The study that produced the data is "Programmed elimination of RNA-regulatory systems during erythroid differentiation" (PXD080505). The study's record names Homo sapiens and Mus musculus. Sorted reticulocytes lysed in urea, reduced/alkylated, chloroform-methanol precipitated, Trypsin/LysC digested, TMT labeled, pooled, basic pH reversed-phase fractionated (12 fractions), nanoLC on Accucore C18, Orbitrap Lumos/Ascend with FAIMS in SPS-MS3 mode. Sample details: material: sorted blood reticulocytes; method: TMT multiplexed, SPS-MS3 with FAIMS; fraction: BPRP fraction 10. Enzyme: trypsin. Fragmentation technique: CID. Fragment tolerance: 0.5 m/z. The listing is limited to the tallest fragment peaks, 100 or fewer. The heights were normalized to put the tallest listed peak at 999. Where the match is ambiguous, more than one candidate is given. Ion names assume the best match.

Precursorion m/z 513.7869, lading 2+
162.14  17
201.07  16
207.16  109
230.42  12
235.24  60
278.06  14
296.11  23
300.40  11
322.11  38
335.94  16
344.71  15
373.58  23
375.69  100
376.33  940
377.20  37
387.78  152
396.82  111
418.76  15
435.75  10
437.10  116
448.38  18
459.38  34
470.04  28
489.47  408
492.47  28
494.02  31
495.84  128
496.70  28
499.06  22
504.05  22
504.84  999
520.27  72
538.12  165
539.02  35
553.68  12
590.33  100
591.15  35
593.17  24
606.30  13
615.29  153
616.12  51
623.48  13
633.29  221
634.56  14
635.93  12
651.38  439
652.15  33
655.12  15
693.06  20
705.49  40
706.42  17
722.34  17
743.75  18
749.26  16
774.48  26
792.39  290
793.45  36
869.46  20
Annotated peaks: [(376.33, "y1 +K[+229.1629]"), (489.47, "y2 +L"), (590.33, "y3 +T"), (705.49, "y4 +D"), (792.39, "y5 +S"), (396.82, "y5 2+"), (235.24, "b2 +SF"), (322.11, "b3 +S"), (437.10, "b4 +D"), (538.12, "b5 +T"), (651.38, "b6 +L"), (774.48, "y5-H2O"), (387.78, "y5-H2O 2+"), (520.27, "b5-H2O"), (633.29, "b6-H2O"), (207.16, "a2"), (504.84, "p-H2O 2+"), (377.20, "y1 13C"), (539.02, "b5 13C"), (591.15, "y3 13C"), (706.42, "y4 13C"), (793.45, "y5 13C")]
Best match: SFSDTLK[+229.1629]
Confidence: confident
Modifications: a TMT 6/10/11-plex tag on K7; Elemental formula: C43[13C]4H76N9[15N]O15; Calculated mass: 1025.5596 Da; Precursor error: -0.4 ppm; Matched intensity: 81%; Cleavages seen: 5 of 6; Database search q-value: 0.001; Precursor neutral mass: 1025.559 Da